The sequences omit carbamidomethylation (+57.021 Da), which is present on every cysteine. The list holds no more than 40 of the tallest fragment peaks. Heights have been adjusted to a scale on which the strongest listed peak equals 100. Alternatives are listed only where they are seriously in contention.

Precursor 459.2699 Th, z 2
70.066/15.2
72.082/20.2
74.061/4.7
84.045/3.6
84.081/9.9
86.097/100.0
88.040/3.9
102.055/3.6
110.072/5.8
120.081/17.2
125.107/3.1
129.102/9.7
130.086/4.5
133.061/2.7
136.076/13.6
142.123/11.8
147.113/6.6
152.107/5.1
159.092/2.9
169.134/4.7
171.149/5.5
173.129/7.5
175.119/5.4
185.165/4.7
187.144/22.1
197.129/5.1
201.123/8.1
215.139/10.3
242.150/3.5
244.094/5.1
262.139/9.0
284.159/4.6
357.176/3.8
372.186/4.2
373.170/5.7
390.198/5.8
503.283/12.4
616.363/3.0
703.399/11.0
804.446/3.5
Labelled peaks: 86.10 is L/I immonium | 187.14 is a2 | 503.28 is y4 | 703.40 is y6 | 215.14 is b2 | 84.08 is K-NH3 immonium | 129.10 is y1-H2O | 262.14 is y2 | 201.12 is SI internal | 173.13 is SI-CO internal | 147.11 is y1 | 390.20 is y3 | 373.17 is y3-NH3 | 244.09 is QD internal | 197.13 is b2-H2O | 74.06 is T immonium | 284.16 is b3-H2O | 130.09 is y1-NH3 | 372.19 is y3-H2O | 88.04 is D immonium | 357.18 is LQD internal | 84.05 is Q-NH3 immonium | 242.15 is LQ internal | 804.45 is y7 | 616.36 is y5
Assignment: LTSILQDK (prob. 99%)
PTMs: none
Chemical formula: C40H72N10O14
Monoisotopic mass: 916.5229 Da
Mass error: +2.5 ppm
Intensity explained: 69%
Bond coverage: 7 of 7
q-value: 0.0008
Measured neutral mass: 916.525 Da
Residues whose order the peaks leave open: none

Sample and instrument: Species of origin: Glycine max. Sample conditions: material: leaf; setting: growth chamber, vermiculite; time: 28 days after planting. Enzymatic digestion was performed using trypsin. Spectra from Q Exactive HF.